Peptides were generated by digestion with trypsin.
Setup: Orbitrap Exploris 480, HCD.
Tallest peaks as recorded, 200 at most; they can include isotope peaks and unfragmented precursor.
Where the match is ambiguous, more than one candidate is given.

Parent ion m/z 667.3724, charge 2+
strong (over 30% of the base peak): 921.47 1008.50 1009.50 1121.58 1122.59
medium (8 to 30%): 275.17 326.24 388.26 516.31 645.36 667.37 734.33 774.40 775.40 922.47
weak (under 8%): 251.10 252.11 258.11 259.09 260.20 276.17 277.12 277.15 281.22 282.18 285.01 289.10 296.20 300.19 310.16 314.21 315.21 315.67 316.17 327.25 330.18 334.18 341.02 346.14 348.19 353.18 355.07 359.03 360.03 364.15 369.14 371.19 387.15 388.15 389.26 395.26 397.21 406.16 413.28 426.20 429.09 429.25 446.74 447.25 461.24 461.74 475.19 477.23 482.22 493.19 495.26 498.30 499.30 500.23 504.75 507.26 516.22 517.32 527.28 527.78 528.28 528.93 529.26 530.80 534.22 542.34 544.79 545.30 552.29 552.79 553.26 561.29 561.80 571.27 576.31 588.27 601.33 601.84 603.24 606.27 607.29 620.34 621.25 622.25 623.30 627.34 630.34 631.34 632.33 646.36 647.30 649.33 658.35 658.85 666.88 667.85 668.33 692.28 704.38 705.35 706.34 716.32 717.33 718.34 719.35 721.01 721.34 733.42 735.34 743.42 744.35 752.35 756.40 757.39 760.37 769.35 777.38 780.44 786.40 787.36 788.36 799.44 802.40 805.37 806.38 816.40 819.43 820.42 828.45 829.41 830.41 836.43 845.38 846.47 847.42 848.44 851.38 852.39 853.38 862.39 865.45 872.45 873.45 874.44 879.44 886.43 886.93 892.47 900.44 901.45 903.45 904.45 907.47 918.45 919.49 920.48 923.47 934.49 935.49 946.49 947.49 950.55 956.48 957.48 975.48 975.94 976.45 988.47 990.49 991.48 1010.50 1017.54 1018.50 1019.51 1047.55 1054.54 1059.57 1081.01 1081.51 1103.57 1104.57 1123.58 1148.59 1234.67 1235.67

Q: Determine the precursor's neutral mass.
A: Taking the proton mass 1.00728 off the m/z and then multiplying by 2 gives 1332.730 Da.

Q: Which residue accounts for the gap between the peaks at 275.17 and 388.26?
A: The distance between the peaks is 113.09, which fits the residue mass of leucine or isoleucine (L/I), 113.08.

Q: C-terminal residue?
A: K, that is, lysine.

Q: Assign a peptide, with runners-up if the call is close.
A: {"VIISFEEQLAGK": "confident"}

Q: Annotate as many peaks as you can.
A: 258.11 (internal-EQ), 259.09 (internal-EE), 275.17 (y3), 276.17 (y3 isotope), 277.12 (internal-FE), 296.20 (internal-IIS-H2O), 314.21 (internal-IIS), 326.24 (b3), 327.25 (b3 isotope), 330.18 (internal-ISF-H2O), 346.14 (internal-SFE-H2O), 348.19 (internal-ISF), 353.18 (internal-EQL-H2O), 364.15 (internal-SFE), 369.14 (internal-EEQ-H2O), 371.19 (internal-EQL), 387.15 (internal-EEQ), 388.15 (internal-EEQ isotope), 388.26 (y4), 389.26 (y4 isotope), 395.26 (b4-H2O), 406.16 (internal-FEE), 413.28 (b4), 461.24 (y8(2+)), 461.74 (y8(2+) isotope), 477.23 (internal-ISFE), 493.19 (internal-SFEE), 500.23 (internal-EEQL), 504.75 (y9(2+)), 516.31 (y5), 517.32 (y5 isotope), 534.22 (internal-FEEQ), 542.34 (b5-H2O), 552.29 (y10-H2O(2+)), 561.29 (y10(2+)), 561.80 (y10(2+) isotope), 627.34 (y6-H2O), 645.36 (y6), 646.36 (y6 isotope), 667.37 (precursor(2+)), 774.40 (y7), 775.40 (y7 isotope), 903.45 (y8-H2O), 904.45 (y8-H2O isotope), 921.47 (y8), 922.47 (y8 isotope), 923.47 (y8 2nd isotope), 946.49 (b8), 947.49 (b8 isotope), 990.49 (y9-H2O), 1008.50 (y9), 1009.50 (y9 isotope), 1010.50 (y9 2nd isotope), 1059.57 (b9), 1103.57 (y10-H2O), 1104.57 (y10-H2O isotope), 1121.58 (y10), 1122.59 (y10 isotope), 1123.58 (y10 2nd isotope), 1234.67 (y11), 1235.67 (y11 isotope)
Another precursor seems to contribute: SVTQADILAAMSK [z=2] - 507.26 (y5), 828.45 (b8), 919.49 (y9), 1047.55 (y10)